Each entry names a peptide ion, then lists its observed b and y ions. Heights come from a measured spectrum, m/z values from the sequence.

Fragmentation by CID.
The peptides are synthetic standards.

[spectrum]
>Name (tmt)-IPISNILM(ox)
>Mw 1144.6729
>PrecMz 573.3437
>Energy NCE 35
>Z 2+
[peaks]
166.053(0.11) <y1>
279.137(0.45) <y2>
343.254(0.69) <b1>
392.221(0.07) <y3>
506.264(0.05) <y4>
553.391(0.18) <b3>
593.296(0.08) <y5>
640.423(0.05) <b4>
754.466(0.19) <b5>
803.433(0.21) <y7>
867.550(0.78) <b6>
980.634(1.00) <b7>

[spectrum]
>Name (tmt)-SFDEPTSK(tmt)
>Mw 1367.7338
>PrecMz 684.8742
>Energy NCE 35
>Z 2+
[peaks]
317.202(0.06) <b1>
376.276(0.05) <y1>
463.308(0.06) <y2>
464.271(0.06) <b2>
564.355(0.03) <y3>
579.298(1.00) <b3>
661.408(0.49) <y4>
708.340(0.30) <b4>
790.451(0.58) <y5>
805.393(0.02) <b5>
905.478(0.07) <y6>
906.441(0.07) <b6>
993.473(0.02) <b7>
1052.546(0.06) <y7>

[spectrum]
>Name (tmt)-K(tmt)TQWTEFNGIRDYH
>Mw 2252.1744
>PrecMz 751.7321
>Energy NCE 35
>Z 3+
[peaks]
294.218(0.03) <b1²⁺>
319.140(0.06) <y2>
344.742(0.03) <b2²⁺>
380.690(0.03) <y6²⁺>
408.771(0.13) <b3²⁺>
434.167(0.02) <y3>
501.810(0.14) <b4²⁺>
511.246(0.04) <y8²⁺>
552.334(0.18) <b5²⁺>
575.767(0.03) <y9²⁺>
587.428(0.10) <b1>
590.268(0.05) <y4>
616.856(0.64) <b6²⁺>
626.291(0.05) <y10²⁺>
688.476(0.31) <b2>
690.390(0.28) <b7²⁺>
703.352(0.11) <y5>
719.331(0.57) <y11²⁺>
760.374(0.17) <y6>
775.922(0.11) <b9²⁺>
816.534(0.06) <b3>
832.464(0.10) <b10²⁺>
833.884(0.04) <y13²⁺>
874.417(0.12) <y7>
910.515(0.12) <b11²⁺>
968.028(0.82) <b12²⁺>
1002.614(0.08) <b4>
1021.485(0.15) <y8>
1049.560(1.00) <b13²⁺>
1103.661(0.01) <b5>
1150.528(0.07) <y9>
1232.704(0.04) <b6>
1251.575(0.06) <y10>
1437.655(0.04) <y11>
1550.837(0.01) <b9>

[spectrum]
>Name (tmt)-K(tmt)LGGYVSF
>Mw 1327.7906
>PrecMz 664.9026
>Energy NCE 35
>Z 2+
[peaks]
253.118(0.03) <y2>
407.781(0.09) <b4²⁺>
489.313(0.99) <b5²⁺>
515.250(0.02) <y4>
538.847(0.75) <b6²⁺>
572.271(0.02) <y5>
582.363(1.00) <b7²⁺>
587.428(0.11) <b1>
629.293(0.02) <y6>
700.512(0.03) <b2>
742.377(0.02) <y7>
757.534(0.02) <b3>
814.555(0.04) <b4>
977.618(0.08) <b5>
1076.687(0.07) <b6>

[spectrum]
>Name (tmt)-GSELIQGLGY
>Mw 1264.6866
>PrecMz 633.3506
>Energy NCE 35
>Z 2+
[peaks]
239.103(0.27) <y2>
352.187(0.13) <y3>
409.208(0.40) <y4>
503.266(0.13) <b3>
537.267(0.73) <y5>
616.350(0.67) <b4>
650.351(0.20) <y6>
729.434(1.00) <b5>
763.435(0.07) <y7>
857.493(0.87) <b6>
914.514(0.87) <b7>
1027.599(0.47) <b8>
1084.620(0.20) <b9>

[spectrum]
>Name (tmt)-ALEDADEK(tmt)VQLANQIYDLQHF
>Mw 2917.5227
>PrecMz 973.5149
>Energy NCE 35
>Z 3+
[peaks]
301.207(0.02) <b1>
303.145(0.09) <y2>
330.161(0.01) <y5²⁺>
411.693(0.01) <y6²⁺>
414.291(0.08) <b2>
431.204(0.03) <y3>
532.264(0.01) <y8²⁺>
543.334(0.08) <b3>
544.288(0.10) <y4>
589.285(0.02) <y9²⁺>
624.804(0.03) <y10²⁺>
658.361(0.25) <b4>
659.315(0.13) <y5>
665.866(0.12) <b8²⁺>
681.346(0.04) <y11²⁺>
715.401(0.21) <b9²⁺>
729.398(0.35) <b5>
745.375(0.06) <y12²⁺>
779.430(0.40) <b10²⁺>
794.910(0.05) <y13²⁺>
822.378(0.18) <y6>
835.972(0.49) <b11²⁺>
844.425(0.38) <b6>
871.490(0.47) <b12²⁺>
928.512(0.35) <b13²⁺>
935.462(0.17) <y7>
992.541(0.50) <b14²⁺>
1038.060(0.16) <y15²⁺>
1049.083(0.27) <b15²⁺>
1063.521(0.07) <y8>
1095.573(0.04) <y16²⁺>
1131.092(0.34) <y17²⁺>
1177.564(0.06) <y9>
1188.605(1.00) <y18²⁺>
1244.670(0.20) <b18²⁺>
1248.601(0.07) <y10>
1253.127(0.19) <y19²⁺>
1308.700(0.76) <b19²⁺>
1309.669(0.29) <y20²⁺>
1330.725(0.04) <b8>
1361.685(0.05) <y11>
1429.794(0.04) <b9>
1489.743(0.03) <y12>
1557.852(0.03) <b10>
1670.937(0.02) <b11>

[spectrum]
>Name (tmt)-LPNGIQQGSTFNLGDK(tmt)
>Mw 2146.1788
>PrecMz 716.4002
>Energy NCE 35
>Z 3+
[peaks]
343.254(0.13) <b1>
376.276(0.30) <y1>
461.763(0.04) <y6²⁺>
491.303(0.28) <y2>
512.287(0.04) <y7²⁺>
548.324(1.00) <y3>
554.350(0.11) <b3>
584.314(0.06) <y9²⁺>
611.371(0.09) <b4>
648.343(0.15) <y10²⁺>
661.408(0.21) <y4>
724.456(0.19) <b5>
775.451(0.36) <y5>
797.425(0.09) <y13²⁺>
852.514(0.15) <b6>
854.447(0.02) <y14²⁺>
902.973(0.06) <y15²⁺>
922.520(0.19) <y6>
980.573(0.13) <b7>
1023.567(0.04) <y7>
1037.594(0.04) <b8>
1124.626(0.04) <b9>
1167.621(0.02) <y9>
1225.674(0.02) <b10>

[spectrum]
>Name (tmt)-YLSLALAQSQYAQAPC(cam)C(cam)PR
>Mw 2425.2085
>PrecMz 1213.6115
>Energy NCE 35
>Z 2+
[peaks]
393.234(0.17) <b1>
432.202(0.02) <y3>
506.318(0.23) <b2>
592.233(0.05) <y4>
593.350(0.34) <b3>
625.774(0.02) <y10²⁺>
669.290(0.01) <y11²⁺>
689.286(1.00) <y5>
706.434(0.43) <b4>
760.323(0.45) <y6>
768.838(0.02) <y13²⁺>
777.471(0.82) <b5>
825.380(0.03) <y14²⁺>
860.898(0.35) <y15²⁺>
888.381(0.23) <y7>
890.555(0.79) <b6>
959.419(0.35) <y8>
961.592(0.64) <b7>
1017.498(0.04) <y18²⁺>
1089.651(0.44) <b8>
1122.482(0.29) <y9>
1176.683(0.19) <b9>
1250.541(0.15) <y10>
1304.741(0.12) <b10>
1337.573(0.47) <y11>
1465.631(0.35) <y12>
1467.804(0.39) <b11>
1536.668(0.52) <y13>
1538.842(0.51) <b12>
1649.752(0.27) <y14>
1666.900(0.26) <b13>
1720.789(0.27) <y15>
1737.937(0.34) <b14>
1833.873(0.04) <y16>
1834.990(0.12) <b15>
1920.906(0.11) <y17>

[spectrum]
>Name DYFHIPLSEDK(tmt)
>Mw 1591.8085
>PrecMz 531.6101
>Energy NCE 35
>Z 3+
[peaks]
246.155(0.04) <y2²⁺>
279.098(0.05) <b2>
310.676(0.08) <y3²⁺>
354.192(0.37) <y4²⁺>
376.276(0.58) <y1>
387.184(0.05) <b6²⁺>
410.734(0.03) <y5²⁺>
426.166(0.02) <b3>
443.727(0.19) <b7²⁺>
459.261(0.20) <y6²⁺>
487.243(0.26) <b8²⁺>
491.303(1.00) <y2>
515.803(0.09) <y7²⁺>
551.764(0.45) <b9²⁺>
563.225(0.04) <b4>
584.332(0.03) <y8²⁺>
609.277(0.39) <b10²⁺>
620.345(0.25) <y3>
657.866(0.33) <y9²⁺>
676.309(0.19) <b5>
707.377(0.16) <y4>
739.398(0.01) <y10²⁺>
773.362(0.03) <b6>
886.446(0.33) <b7>
973.478(0.13) <b8>

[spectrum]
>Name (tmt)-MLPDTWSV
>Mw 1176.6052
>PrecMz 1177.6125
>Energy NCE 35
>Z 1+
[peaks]
361.211(0.10) <b1>
474.295(0.37) <b2>
686.374(0.72) <b4>
704.325(0.12) <y6>
787.422(0.34) <b5>
817.409(0.13) <y7>
973.501(0.50) <b6>
1060.533(1.00) <b7>

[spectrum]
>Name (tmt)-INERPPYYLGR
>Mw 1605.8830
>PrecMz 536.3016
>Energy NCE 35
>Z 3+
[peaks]
173.116(0.01) <y3²⁺>
175.119(0.07) <y1>
232.140(0.01) <y2>
343.254(0.18) <b1>
345.224(0.07) <y3>
371.724(1.00) <b4²⁺>
384.706(0.15) <y6²⁺>
420.250(0.04) <b5²⁺>
433.232(0.63) <y7²⁺>
457.297(0.22) <b2>
468.777(0.04) <b6²⁺>
508.288(0.25) <y4>
511.283(0.32) <y8²⁺>
550.309(0.13) <b7²⁺>
575.804(0.03) <y9²⁺>
586.340(0.41) <b3>
631.840(0.66) <b8²⁺>
632.825(0.34) <y10²⁺>
671.351(0.10) <y5>
688.382(0.43) <b9²⁺>
716.893(0.91) <b10²⁺>
742.441(0.07) <b4>
768.404(0.28) <y6>
865.457(0.85) <y7>